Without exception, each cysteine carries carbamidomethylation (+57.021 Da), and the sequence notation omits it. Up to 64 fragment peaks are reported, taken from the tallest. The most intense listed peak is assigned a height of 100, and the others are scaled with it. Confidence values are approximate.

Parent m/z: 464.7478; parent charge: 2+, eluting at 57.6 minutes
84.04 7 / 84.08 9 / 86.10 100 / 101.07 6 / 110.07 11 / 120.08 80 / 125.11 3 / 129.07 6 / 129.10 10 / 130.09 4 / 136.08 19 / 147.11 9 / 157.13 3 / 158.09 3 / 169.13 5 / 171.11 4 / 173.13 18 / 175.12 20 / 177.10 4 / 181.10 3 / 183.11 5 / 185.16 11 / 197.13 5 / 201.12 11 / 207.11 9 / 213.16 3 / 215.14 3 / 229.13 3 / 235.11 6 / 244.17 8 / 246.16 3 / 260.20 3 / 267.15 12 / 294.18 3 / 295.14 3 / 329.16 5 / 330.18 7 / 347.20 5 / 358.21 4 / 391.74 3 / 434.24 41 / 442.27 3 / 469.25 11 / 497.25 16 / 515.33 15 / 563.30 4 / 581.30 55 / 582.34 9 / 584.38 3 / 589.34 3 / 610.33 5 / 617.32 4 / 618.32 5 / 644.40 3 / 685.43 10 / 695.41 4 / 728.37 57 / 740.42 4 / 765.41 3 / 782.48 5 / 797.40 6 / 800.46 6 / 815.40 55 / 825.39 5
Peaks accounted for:
mz,ion
86.10,immonium L/I
120.08,immonium F
158.09,y1-NH3
173.13,a2
175.12,y1
183.11,b2-H2O
201.12,b2
207.11,internal-SF-CO
229.13,y2-NH3
235.11,internal-SF
246.16,y2
267.15,internal-FF-CO
295.14,internal-FF
330.18,b3-H2O
347.20,y3
434.24,y4
563.30,y5-H2O
581.30,y5
728.37,y6
797.40,y7-H2O
815.40,y7
Candidates: {"LSFFSTAR": "confident"}
Modified residues: none | Molecular formula: C43H65N11O12 | Monoisotopic mass: 927.4814 Da | Precursor mass error: -0.4 ppm | Matched intensity: 65% | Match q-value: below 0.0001 | Protein match: Uncharacterized protein (TGME49_267650, S8EYV4) | Position in protein: 2803-2810 | Taxon: Toxoplasma gondii | Measured neutral mass: 927.481 Da

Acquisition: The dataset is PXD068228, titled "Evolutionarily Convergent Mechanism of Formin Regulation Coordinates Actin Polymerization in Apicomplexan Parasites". The sample comes from Toxoplasma gondii ME49. The sample: strain: ME49; extract: in-gel tryptic digest. The protein sample was treated with trypsin for digestion. Measurements were performed with Orbitrap Eclipse as the instrument.